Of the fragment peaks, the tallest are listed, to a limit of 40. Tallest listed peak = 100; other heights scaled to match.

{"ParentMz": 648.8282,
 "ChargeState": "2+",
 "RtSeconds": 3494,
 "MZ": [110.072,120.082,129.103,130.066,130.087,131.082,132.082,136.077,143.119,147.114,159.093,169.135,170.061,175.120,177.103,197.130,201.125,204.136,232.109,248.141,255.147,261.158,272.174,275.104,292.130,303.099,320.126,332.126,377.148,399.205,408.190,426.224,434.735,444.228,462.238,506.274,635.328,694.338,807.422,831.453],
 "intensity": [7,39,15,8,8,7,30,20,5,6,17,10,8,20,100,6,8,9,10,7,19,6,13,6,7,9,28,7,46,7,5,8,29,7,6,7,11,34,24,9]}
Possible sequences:
* (cam)-FDGILGMAYPR [65%]
* FD(cam)GILGMAYPR [10%]
Same sequence; the site is what is uncertain.
Labelled peaks, assuming the first: 120.082 = imm(F), 136.077 = imm(Y), 175.120 = y1, 177.103 = a1, 255.147 = y2-NH3, 272.174 = y2, 292.130 = a2, 320.126 = b2, 377.148 = b3, 506.274 = y4, 694.338 = y6, 807.422 = y7

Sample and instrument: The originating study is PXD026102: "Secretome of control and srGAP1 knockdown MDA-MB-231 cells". Organism of origin: Homo sapiens. Protease: trypsin. Measurements were performed with Q Exactive HF as the instrument.